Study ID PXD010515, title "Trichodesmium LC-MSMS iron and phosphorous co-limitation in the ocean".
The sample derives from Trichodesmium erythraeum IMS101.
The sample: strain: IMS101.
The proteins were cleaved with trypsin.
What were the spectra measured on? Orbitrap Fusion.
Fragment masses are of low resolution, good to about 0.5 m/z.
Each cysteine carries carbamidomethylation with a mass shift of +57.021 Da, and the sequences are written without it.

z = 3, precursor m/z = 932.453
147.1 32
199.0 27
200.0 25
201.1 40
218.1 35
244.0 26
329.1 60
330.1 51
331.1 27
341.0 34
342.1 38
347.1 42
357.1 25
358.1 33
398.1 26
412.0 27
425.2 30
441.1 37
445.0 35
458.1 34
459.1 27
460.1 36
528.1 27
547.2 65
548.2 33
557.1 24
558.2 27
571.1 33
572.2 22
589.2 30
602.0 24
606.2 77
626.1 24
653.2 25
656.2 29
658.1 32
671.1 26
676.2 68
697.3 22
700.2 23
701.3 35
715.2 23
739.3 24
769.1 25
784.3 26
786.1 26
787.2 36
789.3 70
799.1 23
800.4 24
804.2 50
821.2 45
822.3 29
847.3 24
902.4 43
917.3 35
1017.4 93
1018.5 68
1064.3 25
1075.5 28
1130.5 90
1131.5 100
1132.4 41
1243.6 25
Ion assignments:
147.1  y1 +K
218.1  y2 +A
347.1  y3 +E
460.1  y4 +L
547.2  y5 +S
676.2  y6 +E
789.3  y7 +I
902.4  y8 +L
1017.4  y9 +D
1130.5  y10 +L
1243.6  y11 +I
787.2  y15 2+
606.2  b5
821.2  b7 +SQ
804.2  b7-NH3
917.3  b8-NH3
822.3  b7 13C
1018.5  y9 13C
Best hit: FTNNESQIECSAGNILDLIESLEAK [99%]
Mods: only the fixed ones; Elemental formula: C118H191N31O45S; Cleavages seen: 14 of 24; Species: Trichodesmium erythraeum; Precursor neutral mass: 2794.337 Da; Residues the ladder does not order: F1-E5, S6-Q7, I8-C10, S11-N14